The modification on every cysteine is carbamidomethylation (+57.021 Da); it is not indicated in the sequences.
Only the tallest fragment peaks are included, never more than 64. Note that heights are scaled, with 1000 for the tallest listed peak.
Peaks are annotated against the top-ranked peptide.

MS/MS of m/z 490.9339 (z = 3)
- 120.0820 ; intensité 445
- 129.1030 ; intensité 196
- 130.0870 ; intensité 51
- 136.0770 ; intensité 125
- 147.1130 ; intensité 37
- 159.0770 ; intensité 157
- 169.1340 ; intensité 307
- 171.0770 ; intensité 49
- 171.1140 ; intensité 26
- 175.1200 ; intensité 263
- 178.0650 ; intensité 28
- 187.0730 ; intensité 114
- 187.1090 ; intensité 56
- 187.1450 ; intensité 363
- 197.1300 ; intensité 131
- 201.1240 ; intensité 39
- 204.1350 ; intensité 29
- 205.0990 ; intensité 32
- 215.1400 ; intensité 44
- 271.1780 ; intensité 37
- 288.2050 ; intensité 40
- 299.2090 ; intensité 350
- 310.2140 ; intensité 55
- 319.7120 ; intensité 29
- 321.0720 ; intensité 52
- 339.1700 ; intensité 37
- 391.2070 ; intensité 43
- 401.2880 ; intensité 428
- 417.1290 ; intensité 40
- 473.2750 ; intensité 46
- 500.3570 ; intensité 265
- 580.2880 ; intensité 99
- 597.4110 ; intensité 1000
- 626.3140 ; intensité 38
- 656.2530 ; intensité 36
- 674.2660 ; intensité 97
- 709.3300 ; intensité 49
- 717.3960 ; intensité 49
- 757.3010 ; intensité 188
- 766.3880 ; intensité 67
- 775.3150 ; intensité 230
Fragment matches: y1+ +R at 175.12, y2+ +L at 288.21, y3+ +L at 401.29, y4+ +V at 500.36, y5+ +P at 597.41, y5++ at 299.21, b2+ +DA at 187.07, b4+ +DD at 417.13, b6+ +KE at 674.27, b7+ +T at 775.32, y2-NH3+ at 271.18, b6-H2O+ at 656.25, b7-H2O+ at 757.30, a2+ at 159.08, VP-CO internal at 169.13, VP internal at 197.13, TV internal at 201.12, PVL internal at 310.21
Leading candidate: DADDKETVPVLLR, near certain
Formula: C63H107N17O23
Calculated monoisotopic mass: 1469.7726 Da
Precursor mass error: +5.0 ppm
Matched intensity: 65%
Cleavages seen: 9 of 12

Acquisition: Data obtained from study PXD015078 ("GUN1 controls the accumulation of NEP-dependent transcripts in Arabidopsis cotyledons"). The specimen is from Arabidopsis thaliana. Recorded for this sample: strain: Col-0; genotype: wild type; material: seedlings (cotyledons); treatment: none (no lincomycin); time: 6 days after sowing; extract: soluble protein fraction. The proteins had been digested by trypsin. The instrument was Q Exactive.